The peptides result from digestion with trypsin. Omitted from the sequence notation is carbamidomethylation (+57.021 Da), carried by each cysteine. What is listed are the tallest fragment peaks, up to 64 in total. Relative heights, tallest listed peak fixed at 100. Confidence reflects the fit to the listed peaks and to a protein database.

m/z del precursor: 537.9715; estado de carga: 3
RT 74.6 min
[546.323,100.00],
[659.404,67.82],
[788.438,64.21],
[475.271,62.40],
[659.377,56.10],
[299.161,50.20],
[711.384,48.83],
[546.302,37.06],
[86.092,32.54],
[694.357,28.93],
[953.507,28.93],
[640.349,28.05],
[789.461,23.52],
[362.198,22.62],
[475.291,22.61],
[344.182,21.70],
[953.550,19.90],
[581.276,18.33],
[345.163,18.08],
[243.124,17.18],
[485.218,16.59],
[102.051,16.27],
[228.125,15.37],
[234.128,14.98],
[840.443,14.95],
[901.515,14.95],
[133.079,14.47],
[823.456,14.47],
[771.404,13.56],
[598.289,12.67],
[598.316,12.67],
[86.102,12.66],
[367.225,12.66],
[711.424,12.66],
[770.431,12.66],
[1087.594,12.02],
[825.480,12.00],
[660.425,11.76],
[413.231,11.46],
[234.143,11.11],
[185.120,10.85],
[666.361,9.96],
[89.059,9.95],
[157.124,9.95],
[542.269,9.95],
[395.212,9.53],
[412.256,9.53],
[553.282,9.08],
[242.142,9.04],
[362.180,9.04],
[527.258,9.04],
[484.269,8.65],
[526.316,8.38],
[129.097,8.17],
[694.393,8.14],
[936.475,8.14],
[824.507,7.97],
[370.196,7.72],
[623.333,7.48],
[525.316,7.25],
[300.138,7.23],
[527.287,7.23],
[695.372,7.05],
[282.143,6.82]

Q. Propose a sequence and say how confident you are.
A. INALLDALELALQSK
Probability: 99%

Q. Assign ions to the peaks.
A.
- y2, 234.14
- b3-17, 282.14
- y3, 362.20
- b4, 412.26
- y4, 475.29
- y5, 546.32
- b6-17, 623.33
- y6, 659.40
- y7-18, 770.43
- y7, 788.44
- y8, 901.52
- b9, 953.51
- y10, 1087.59

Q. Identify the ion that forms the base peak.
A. m/z 546.323 corresponds to y5, i.e. the last 5 residues (ALQSK), charge 1+.

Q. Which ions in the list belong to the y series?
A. y2, y3, y4, y5, y6, y7, y8 and y10.

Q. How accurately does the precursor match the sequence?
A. Theoretical m/z = 537.9821, thus error = -19.6 ppm.